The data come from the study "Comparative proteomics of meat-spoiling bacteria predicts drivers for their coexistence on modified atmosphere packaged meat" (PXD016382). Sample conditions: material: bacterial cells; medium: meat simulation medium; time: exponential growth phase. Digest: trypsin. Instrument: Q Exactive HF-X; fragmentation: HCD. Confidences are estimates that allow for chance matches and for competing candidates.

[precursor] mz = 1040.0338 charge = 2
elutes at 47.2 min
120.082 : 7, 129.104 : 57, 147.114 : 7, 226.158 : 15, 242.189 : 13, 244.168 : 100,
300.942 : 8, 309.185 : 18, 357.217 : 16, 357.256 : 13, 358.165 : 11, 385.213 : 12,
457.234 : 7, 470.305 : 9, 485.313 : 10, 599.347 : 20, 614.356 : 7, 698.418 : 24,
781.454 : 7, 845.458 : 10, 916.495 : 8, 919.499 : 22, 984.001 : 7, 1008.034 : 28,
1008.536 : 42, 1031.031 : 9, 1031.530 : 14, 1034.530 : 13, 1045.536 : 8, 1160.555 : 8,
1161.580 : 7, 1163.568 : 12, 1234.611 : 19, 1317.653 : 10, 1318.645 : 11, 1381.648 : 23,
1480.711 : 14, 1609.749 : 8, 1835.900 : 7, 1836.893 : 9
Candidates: {"LKDLEVM(ox)AEDGTFEQLPK": "confident"}
Monoisotopic mass: 2078.0242 Da; Precursor error: +13.9 ppm; Neutral mass: 2078.053 Da; Stretches of unproven order: L1-K2, G11-T12
Ion assignments: [(244.168, "y2"), (129.104, "y1-18"), (1008.536, "prec-64^2+ M+1"), (1008.034, "prec-64^2+"), (698.418, "b6"), (1381.648, "y12"), (919.499, "y8"), (599.347, "b5"), (1234.611, "y11"), (357.217, "b3"), (226.158, "y2-18"), (1031.530, "prec-17^2+"), (1480.711, "y13"), (242.189, "b2"), (357.256, "y3"), (1034.530, "y9"), (1163.568, "y10"), (1318.645, "b12"), (358.165, "int DLE"), (485.313, "y4"), (845.458, "b7"), (1317.653, "y12-64"), (1836.893, "b16 M+1"), (470.305, "b4"), (1031.031, "prec-18^2+"), (1045.536, "b9"), (1160.555, "b10"), (1609.749, "y14"), (916.495, "b8"), (147.114, "y1"), (457.234, "int DLEV"), (1835.900, "b16"), (614.356, "y5"), (120.082, "Imm-F"), (781.454, "b7-64")]